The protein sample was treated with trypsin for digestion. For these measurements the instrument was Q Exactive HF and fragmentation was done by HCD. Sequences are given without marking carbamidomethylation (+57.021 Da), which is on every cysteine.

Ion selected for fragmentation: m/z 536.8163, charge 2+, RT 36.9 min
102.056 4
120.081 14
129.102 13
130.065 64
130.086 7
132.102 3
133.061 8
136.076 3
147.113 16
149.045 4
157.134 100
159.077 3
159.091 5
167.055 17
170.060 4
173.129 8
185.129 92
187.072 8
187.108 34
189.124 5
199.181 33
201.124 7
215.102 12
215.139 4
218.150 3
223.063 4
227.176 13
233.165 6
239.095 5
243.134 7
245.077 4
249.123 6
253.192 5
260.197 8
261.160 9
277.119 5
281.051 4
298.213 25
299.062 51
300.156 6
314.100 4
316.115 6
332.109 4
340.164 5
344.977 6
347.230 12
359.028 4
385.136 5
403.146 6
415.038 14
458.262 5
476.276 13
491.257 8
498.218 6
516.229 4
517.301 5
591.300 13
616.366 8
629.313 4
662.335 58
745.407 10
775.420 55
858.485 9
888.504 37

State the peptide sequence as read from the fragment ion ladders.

The 2+ precursor at m/z 536.8163 corresponds to a neutral mass of 1071.618 Da.

y ladder as read from the C-terminus, with water plus a proton (19.018) as the base:
y1 147.113: +128.095 = K
y2 260.197: +113.084 = L/I
y3 347.230: +87.033 = S
y4 476.276: +129.046 = E
y5 591.300: +115.024 = D
y6 662.335: +71.035 = A
y7 775.420: +113.085 = L/I
y8 888.504: +113.084 = L/I
Delta mass, final y ion to intact peptide (MH+): 184.12 = a gap that fits A + L/I (order open)

The b ladder begins at 1.007 (a proton) and is read from the N-terminus:
b2 185.129: +184.122 = a gap that fits A + L/I (order open)
b3 298.213: +113.084 = L/I

These steps get as far as <184.122>LLADESLK, leaving the gaps open. I and L are not distinguished.

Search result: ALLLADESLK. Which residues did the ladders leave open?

- AL: calculated 184.121, observed 184.122
The whole peptide comes to 1071.618 Da, against 1071.618 measured.

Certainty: near certain, 99%
Labelled peaks:
Imm-E	102.056
y1-H2O	129.102
y1-NH3	130.086
y1	147.113
a2	157.134
int. AD-CO	159.077
int. SL-CO	173.129
b2	185.129
int. AD	187.072
int. LL-CO	199.181
int. SL	201.124
int. LL	227.176
int. DE	245.077
y2	260.197
b3	298.213
int. LAD	300.156
int. DES-H2O	314.100
int. ADE	316.115
int. DES	332.109
y3	347.230
int. ADES	403.146
y4-H2O	458.262
y4	476.276
y5	591.300
y6	662.335
y7	775.420
y8	888.504